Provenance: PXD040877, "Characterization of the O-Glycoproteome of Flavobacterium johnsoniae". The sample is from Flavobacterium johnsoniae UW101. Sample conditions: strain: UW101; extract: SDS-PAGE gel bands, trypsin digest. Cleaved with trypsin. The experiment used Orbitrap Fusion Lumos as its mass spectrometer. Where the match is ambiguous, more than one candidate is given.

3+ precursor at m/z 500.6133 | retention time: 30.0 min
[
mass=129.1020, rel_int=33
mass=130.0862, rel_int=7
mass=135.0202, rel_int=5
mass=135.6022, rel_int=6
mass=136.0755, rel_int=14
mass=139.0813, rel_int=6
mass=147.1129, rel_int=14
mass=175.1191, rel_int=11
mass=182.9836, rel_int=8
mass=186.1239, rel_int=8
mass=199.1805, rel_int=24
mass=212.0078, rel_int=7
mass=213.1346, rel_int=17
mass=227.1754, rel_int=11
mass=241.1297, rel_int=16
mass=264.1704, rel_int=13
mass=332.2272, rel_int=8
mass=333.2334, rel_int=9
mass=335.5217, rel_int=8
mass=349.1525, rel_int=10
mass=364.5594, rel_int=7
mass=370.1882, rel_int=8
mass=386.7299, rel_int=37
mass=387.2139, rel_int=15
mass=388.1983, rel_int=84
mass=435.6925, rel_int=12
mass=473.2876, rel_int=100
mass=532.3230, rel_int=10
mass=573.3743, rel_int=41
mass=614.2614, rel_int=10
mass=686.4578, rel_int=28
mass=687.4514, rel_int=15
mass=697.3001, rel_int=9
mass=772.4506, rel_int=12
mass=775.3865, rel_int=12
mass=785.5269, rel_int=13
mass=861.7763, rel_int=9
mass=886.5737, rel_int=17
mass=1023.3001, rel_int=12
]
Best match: MPDGNVTVILQGKK
Confidence in the match: highly likely, 90%
Formula: C65H114N18O20S
Precursor mass error: +0.2 ppm
Explained intensity: 26%
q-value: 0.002
Protein match: Lon protease (lon, A5FG89)
Residues: 116-129
Taxon: Flavobacterium johnsoniae
Observed mass: 1498.818 Da
Order taken from the database: M1-V6, L10-Q11, G12-K13
Fragment matches: y1-H2O 129.1020 | y1-NH3 130.0862 | y1 147.1129 | y3 332.2272 | y5 573.3743 | b6 614.2614 | y6 686.4578 | b7-H2O 697.3001 | y7 785.5269 | y8 886.5737